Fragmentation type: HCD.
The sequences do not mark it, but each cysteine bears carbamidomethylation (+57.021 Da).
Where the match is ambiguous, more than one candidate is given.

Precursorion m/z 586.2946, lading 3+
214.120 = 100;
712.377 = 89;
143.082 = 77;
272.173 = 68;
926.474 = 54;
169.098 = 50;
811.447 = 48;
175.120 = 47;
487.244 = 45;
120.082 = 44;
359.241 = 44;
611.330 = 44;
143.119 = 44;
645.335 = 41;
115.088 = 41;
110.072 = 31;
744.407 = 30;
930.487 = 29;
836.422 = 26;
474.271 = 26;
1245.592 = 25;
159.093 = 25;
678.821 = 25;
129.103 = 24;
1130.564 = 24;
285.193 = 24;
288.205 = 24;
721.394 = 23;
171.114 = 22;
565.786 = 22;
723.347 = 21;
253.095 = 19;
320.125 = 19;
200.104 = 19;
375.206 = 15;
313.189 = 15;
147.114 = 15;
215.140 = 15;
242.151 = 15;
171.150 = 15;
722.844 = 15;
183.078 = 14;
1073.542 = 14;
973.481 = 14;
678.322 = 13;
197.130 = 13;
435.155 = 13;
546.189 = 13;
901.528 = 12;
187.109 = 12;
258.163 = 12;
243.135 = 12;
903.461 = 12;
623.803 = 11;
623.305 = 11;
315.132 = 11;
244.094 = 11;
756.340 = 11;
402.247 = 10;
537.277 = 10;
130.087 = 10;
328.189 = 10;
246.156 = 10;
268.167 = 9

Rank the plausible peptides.
AAAVAQDGFN[+0.9840]VTHDLAR (prob. 0.99)

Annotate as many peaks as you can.
110.072 -> Imm-H, 115.088 -> a2, 120.082 -> Imm-F, 143.082 -> b2, 143.119 -> internal-AV-CO, 171.114 -> internal-AV, 175.120 -> y1, 200.104 -> internal-AQ, 214.120 -> b3, 242.151 -> internal-AAV, 244.094 -> internal-QD, 246.156 -> y2, 253.095 -> internal-HD, 285.193 -> a4, 313.189 -> b4, 315.132 -> internal-AQD, 320.125 -> internal-DGF, 359.241 -> y3, 435.155 -> internal-DGFN[+0.9840], 474.271 -> y4, 537.277 -> y9²⁺, 565.786 -> y10²⁺, 611.330 -> y5, 623.305 -> y11²⁺, 623.803 -> y11²⁺ iso1, 678.322 -> y12-H2O²⁺, 678.821 -> y12-NH3²⁺, 712.377 -> y6, 722.844 -> y13²⁺, 723.347 -> y13²⁺ iso1, 811.447 -> y7, 926.474 -> y8, 1073.542 -> y9, 1130.564 -> y10, 1245.592 -> y11

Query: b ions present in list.
b2, b3 and b4.

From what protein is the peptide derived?
Glutathione hydrolase 7 (GGT7, Q9UJ14), residues 258 to 274.

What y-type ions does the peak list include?
y1, y2, y3, y4, y5, y6, y7, y8, y9, y10, y11 and y13.